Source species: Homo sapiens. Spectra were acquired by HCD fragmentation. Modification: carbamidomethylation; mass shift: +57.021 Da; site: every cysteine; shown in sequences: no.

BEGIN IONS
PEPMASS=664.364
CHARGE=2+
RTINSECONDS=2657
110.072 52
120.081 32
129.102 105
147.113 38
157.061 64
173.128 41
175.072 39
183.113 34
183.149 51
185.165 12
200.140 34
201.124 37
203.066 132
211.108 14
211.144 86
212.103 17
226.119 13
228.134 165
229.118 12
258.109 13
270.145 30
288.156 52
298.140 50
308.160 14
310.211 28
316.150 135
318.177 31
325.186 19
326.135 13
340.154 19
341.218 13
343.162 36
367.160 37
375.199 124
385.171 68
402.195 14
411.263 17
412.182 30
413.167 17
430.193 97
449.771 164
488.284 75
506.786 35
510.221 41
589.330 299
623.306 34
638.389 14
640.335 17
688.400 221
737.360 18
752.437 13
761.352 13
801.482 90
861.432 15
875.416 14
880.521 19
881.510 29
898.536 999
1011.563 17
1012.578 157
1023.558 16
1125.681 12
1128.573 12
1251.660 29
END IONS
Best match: SDLNPLVTLGGNK
Probability correct: 0.99
Modifications: none | Monoisotopic mass: 1326.7143 Da | Bond coverage: 10 of 12 | Organism: Homo sapiens | Observed mass: 1326.713 Da
Fragment annotation:
- y1-H2O+, 129.102
- y1+, 147.113
- VT-CO internal, 173.128
- a2+, 175.072
- VT-H2O internal, 183.113
- PL-CO internal, 183.149
- LN-CO internal, 200.140
- VT internal, 201.124
- b2+, 203.066
- PL internal, 211.144
- NP internal, 212.103
- LN internal, 228.134
- DL internal, 229.118
- a3+, 288.156
- b3-H2O+, 298.140
- PLV internal, 310.211
- b3+, 316.150
- y3+, 318.177
- LNP internal, 325.186
- DLN internal, 343.162
- y4+, 375.199
- a4+, 402.195
- PLVT internal, 411.263
- b4-H2O+, 412.182
- b4-NH3+, 413.167
- b4+, 430.193
- y9++, 449.771
- y5+, 488.284
- b5-NH3+, 510.221
- y6+, 589.330
- b6-NH3+, 623.306
- b6+, 640.335
- y7+, 688.400
- y8+, 801.482
- y9-H2O+, 880.521
- y9-NH3+, 881.510
- y9+, 898.536
- y10+, 1012.578